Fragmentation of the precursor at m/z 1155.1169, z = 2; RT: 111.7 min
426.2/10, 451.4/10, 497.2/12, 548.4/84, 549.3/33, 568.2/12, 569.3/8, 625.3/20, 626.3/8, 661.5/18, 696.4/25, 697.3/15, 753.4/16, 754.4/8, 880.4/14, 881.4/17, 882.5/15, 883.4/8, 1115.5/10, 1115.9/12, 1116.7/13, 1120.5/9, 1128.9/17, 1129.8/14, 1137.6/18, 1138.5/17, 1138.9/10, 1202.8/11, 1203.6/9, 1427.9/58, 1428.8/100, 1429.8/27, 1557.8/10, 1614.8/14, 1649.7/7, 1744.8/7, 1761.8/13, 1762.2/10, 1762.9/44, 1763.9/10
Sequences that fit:
#1 (ac)-AAAVAAAGAGEPQSPDELLPK(tmtpro), 0.99
Modified residues: acetylation on the N-terminus and a TMTpro tag on K21; Molecular formula: C95[13C]7H166N24[15N]2O34; Bond coverage: 12 of 20; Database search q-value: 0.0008; From protein: Mitochondrial import receptor subunit TOM22 homolog (TOMM22, Q9NS69); Precursor neutral mass: 2308.219 Da; Residues whose order the peaks leave open: A1-A5, P12-Q13, P15-L18
Ions assigned: y1 +K(tmtpro) 451.4, y2 +P 548.4, y3 +L 661.5, y7 1115.5, y8 +S 1202.8, y10 +PQ 1427.9, b5 426.2, b6 +A 497.2, b7 +A 568.2, b8 +G 625.3, b9 +A 696.4, b10 +G 753.4, b19 1761.8, b19-NH3 1744.8, y2 iso1 549.3, b8 iso1 626.3, b10 iso1 754.4, y8 iso1 1203.6

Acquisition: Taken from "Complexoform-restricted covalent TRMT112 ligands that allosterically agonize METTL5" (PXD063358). This one is from Homo sapiens. The peptides come from proteins digested with trypsin. Ions fragmented via CID. MS2 resolution: low (0.5 m/z tolerance).